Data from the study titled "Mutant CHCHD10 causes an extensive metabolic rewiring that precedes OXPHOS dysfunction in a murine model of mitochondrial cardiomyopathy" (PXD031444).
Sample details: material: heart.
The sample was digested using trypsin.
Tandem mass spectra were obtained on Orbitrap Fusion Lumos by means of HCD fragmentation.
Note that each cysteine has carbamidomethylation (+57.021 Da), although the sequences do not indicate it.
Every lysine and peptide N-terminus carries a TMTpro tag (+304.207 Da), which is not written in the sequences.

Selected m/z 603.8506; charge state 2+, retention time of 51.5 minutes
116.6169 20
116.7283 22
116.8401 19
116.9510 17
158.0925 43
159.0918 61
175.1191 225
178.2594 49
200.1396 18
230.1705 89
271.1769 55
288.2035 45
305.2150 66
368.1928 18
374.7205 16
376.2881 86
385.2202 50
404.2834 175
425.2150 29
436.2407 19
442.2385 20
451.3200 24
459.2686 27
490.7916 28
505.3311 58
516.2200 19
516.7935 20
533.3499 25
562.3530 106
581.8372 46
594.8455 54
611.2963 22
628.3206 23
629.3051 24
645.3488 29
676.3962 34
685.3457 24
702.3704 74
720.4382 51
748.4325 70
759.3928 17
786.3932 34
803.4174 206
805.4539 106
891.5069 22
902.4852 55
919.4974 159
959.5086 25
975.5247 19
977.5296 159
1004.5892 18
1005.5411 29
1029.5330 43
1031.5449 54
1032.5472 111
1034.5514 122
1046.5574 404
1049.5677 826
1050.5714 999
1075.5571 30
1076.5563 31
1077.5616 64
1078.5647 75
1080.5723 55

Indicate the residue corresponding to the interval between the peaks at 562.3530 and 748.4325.
Peak-to-peak difference 186.0795; matches tryptophan (W), residue mass 186.0793.

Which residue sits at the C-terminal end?
R, arginine.

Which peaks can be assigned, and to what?
y1	175.1191
y2	288.2035
y4	459.2686
y5	645.3488
y6	702.3704
y7	803.4174
b1	404.2834
b2	505.3311
b3	562.3530
b4	748.4325
b5	805.4539
b6	919.4974
y1-NH3	158.0925
y2-NH3	271.1769
y3-NH3	385.2202
y4-NH3	442.2385
y5-NH3	628.3206
y6-NH3	685.3457
y7-NH3	786.3932
a1	376.2881
a4	720.4382
a6	891.5069
prec-H2O 2+	594.8455
immonium W	159.0918
cleaved tag	305.2150

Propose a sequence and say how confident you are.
{"VTGWGNLR": "very strong, 99%"}